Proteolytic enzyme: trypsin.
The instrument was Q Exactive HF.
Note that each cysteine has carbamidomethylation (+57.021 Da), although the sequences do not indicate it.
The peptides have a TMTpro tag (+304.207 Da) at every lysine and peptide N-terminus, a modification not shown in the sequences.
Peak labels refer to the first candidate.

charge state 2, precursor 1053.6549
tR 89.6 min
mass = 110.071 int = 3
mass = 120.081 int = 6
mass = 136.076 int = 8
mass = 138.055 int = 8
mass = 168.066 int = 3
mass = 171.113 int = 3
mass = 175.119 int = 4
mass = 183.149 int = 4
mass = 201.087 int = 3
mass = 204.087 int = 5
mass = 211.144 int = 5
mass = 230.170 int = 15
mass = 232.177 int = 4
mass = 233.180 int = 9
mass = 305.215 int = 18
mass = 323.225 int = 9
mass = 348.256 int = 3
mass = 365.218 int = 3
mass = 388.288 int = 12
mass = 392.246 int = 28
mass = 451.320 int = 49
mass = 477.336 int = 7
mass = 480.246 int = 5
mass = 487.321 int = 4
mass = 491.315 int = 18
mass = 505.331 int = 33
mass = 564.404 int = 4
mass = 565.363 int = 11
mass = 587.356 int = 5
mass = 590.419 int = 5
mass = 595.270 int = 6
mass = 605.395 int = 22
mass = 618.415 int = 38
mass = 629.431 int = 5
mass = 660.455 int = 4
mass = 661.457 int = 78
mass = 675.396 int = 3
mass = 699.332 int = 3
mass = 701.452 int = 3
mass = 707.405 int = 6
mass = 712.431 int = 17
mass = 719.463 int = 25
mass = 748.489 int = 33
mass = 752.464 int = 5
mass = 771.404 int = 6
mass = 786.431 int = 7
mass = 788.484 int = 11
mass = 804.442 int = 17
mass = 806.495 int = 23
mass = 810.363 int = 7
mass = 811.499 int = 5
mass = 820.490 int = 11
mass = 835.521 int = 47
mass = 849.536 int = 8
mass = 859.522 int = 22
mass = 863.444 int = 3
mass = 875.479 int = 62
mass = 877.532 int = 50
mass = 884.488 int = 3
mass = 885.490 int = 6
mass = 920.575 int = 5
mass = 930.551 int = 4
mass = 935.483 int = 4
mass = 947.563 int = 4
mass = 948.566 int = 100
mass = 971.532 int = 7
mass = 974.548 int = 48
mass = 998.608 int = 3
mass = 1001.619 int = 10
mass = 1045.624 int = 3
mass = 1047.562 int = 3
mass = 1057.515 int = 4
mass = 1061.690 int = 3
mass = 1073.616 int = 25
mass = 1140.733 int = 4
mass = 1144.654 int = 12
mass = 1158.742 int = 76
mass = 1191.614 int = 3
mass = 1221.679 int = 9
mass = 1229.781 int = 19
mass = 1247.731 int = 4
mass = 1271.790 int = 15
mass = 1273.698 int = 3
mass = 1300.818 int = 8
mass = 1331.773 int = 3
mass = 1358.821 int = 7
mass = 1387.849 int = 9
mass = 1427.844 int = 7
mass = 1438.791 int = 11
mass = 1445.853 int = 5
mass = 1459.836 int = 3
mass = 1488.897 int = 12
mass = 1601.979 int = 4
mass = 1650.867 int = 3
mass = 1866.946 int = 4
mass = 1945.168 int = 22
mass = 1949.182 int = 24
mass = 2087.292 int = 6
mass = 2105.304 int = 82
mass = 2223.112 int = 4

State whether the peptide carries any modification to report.
Modifications to report: none.

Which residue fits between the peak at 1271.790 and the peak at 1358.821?
Taking the difference yields 87.031, in agreement with serine (S), residue mass 87.032.

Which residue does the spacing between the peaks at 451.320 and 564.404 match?
Gap of 113.084 observed, consistent with residue mass 113.084 for leucine or isoleucine (L/I).

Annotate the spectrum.
183.149 [int PL-CO]; 211.144 [int PL]; 305.215 [cleaved tag]; 392.246 [b1]; 451.320 [y1]; 477.336 [a2]; 487.321 [b2-H2O]; 505.331 [b2]; 564.404 [y2]; 590.419 [a3]; 618.415 [b3]; 661.457 [y3]; 701.452 [b4-H2O]; 719.463 [b4]; 748.489 [y4]; 788.484 [b5-H2O]; 806.495 [b5]; 835.521 [y5]; 849.536 [a6]; 859.522 [b6-H2O]; 877.532 [b6]; 920.575 [a7]; 930.551 [b7-H2O]; 948.566 [b7]; 1045.624 [b8]; 1061.690 [y7]; 1140.733 [y8-H2O]; 1158.742 [y8]; 1229.781 [y9]; 1271.790 [b10]; 1300.818 [y10]; 1358.821 [b11]; 1387.849 [y11]; 1427.844 [b12-H2O]; 1445.853 [b12]; 1488.897 [y12]; 1601.979 [y13]

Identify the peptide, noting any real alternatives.
- SIITSAAPLISSPLK (prob. 99%)

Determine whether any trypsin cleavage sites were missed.
No, none.